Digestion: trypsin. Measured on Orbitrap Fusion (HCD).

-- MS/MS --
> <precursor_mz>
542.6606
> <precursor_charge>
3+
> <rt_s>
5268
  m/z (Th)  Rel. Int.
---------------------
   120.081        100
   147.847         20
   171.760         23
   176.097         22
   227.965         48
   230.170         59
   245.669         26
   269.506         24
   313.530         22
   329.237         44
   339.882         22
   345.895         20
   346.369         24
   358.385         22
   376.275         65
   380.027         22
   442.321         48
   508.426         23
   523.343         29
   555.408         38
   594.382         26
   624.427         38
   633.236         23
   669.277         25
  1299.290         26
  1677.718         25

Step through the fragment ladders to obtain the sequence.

The precursor at m/z 542.6606, charge 3+, has a neutral mass of 1624.960 Da.

y series from the C-terminal end, starting value H2O + H+ (19.018):
y1 376.275: +357.257 = K(+229.16)
y2 523.343: +147.068 = F
y3 594.382: +71.039 = A
From the final y ion to the full peptide (MH+): 1031.59 = a stretch that the mass alone does not identify

Here is the b series, read from the N-terminus and starting from a proton (1.007):
b1 329.237: +328.230 = V with the terminal +229.16
b2 442.321: +113.084 = L/I
b3 555.408: +113.087 = L/I

b 555.408 plus y 594.382 differs from the neutral mass plus two protons by 477.18 = a stretch that the mass alone does not identify

Together the steps give (tmt)-VLL[477.18 Da]AFK(tmt), with each open stretch written as its mass. L is written for L/I.

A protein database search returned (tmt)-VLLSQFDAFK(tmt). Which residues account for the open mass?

- SQFD: calculated 477.186, observed 477.18
Total: 1624.959 Da calculated, 1624.960 Da from the precursor.

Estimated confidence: 0.99
Interpreted peaks: 120.081 imm. F, 376.275 y1, 230.170 whole tag, 442.321 b2, 329.237 b1, 555.408 b3, 624.427 b4-H2O, 523.343 y2, 594.382 y3